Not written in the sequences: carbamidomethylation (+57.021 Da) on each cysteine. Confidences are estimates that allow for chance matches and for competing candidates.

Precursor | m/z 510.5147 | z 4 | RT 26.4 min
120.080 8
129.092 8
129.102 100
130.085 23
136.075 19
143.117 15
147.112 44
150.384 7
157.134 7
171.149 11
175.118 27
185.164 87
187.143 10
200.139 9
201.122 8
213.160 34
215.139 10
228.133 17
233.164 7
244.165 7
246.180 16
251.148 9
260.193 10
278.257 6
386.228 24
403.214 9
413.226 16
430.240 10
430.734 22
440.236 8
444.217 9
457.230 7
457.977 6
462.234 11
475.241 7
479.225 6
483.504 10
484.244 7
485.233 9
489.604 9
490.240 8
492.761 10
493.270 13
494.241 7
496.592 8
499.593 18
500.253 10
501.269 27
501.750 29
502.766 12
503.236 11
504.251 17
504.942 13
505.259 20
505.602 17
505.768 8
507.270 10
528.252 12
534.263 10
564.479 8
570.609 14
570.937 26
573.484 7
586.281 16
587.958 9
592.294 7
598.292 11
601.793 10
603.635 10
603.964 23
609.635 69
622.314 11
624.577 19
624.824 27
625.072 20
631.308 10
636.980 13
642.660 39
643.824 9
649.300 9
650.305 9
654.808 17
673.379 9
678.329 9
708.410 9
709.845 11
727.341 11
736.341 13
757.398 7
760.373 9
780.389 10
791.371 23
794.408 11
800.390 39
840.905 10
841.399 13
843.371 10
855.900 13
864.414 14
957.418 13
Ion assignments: y1 +K (147.112); y2 +V (246.180); y5 +NCE (649.300); y7 +GH (843.371); y8 +N (957.418); y10^2 +TI (586.281); y11^2 +H (654.808); y12^2 +Y (736.341); y13^2 +K (800.390); y14^2 +Q (864.414); y15^3 +V (609.635); y16^3 +V (642.660); b2 +IV (213.160); y1-18 (129.102); y1-17 (130.085); y12-18^2 (727.341); y13-18^2 (791.371); y14-17^2 (855.900); a2 (185.164); Imm-Y (136.075)
Matches:
* IVVQKYHTINGHNCEVK	very strong
Modifications: only the fixed ones | Elemental formula: C89H143N27O26S | Mass error: -5.9 ppm | Intensity explained: 39% | Bond coverage: 12 of 16 | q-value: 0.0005

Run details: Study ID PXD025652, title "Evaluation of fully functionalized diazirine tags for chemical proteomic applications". Biological source: Homo sapiens. Proteins were cut into peptides with trypsin. Fragment spectra were generated by HCD and measured on Orbitrap Fusion Lumos.